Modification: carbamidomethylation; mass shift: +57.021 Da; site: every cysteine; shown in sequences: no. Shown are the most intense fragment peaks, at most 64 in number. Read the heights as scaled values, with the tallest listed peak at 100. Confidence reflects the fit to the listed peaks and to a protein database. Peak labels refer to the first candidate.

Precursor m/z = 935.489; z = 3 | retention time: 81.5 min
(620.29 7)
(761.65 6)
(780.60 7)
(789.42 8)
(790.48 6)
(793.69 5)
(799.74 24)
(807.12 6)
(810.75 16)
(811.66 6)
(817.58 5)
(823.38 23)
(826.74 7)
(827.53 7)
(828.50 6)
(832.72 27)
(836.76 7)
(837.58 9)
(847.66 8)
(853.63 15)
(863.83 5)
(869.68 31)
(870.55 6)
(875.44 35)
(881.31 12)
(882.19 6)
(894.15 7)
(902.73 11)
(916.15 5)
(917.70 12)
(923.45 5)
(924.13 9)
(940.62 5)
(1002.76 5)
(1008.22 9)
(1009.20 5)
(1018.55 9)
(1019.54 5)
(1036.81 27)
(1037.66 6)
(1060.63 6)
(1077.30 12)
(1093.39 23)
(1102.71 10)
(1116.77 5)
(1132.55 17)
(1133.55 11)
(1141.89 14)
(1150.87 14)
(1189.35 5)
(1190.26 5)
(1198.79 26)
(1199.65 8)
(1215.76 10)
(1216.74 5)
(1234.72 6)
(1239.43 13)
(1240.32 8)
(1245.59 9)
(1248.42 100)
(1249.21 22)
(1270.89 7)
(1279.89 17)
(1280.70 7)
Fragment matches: 1248.42 [b(22)^2+] | 875.44 [b(23)^3+] | 832.72 [b(22)^3+] | 1036.81 [y(18)^2+] | 1198.79 [b(21)^2+ or b(11)-H2O] | 799.74 [b(21)^3+] | 1093.39 [y(19)^2+] | 1132.55 [y(9)] | 1279.89 [y(22)^2+] | 810.75 [y(21)^3+] | 853.63 [y(22)^3+] | 1141.89 [b(20)^2+ or y(20)-H2O^2+] | 1150.87 [y(20)^2+] | 1077.30 [b(19)^2+] | 902.73 [y(23)^3+] | 1133.55 [y(9) M+1] | 1008.22 [y(17)^2+] | 1245.59 [y(10)] | 1018.55 [y(8)] | 789.42 [y(6)] | 894.15 [b(16)^2+] | 780.60 [b(14)^2+] | 620.29 [b(5)] | 1019.54 [y(8) M+1]
Top hit: VFEEDIGGKKLTEIINTQHENVKY
How sure: firm, 99%
Mods: none | Theoretical neutral mass: 2803.4392 Da | Intensity explained: 58% | From protein: Glycerol-3-phosphate dehydrogenase [NAD(+)], cytoplasmic (GPD1, P21695) | Organism: Homo sapiens | Residues whose order the peaks leave open: G8-I14, T17-Q18, E20-N21

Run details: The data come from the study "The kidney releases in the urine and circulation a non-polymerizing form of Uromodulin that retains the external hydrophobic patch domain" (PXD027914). Sample origin: Homo sapiens. Proteins were cut into peptides with chymotrypsin. Fragmentation: CID. The fragment scans are low resolution (about ±0.5 m/z).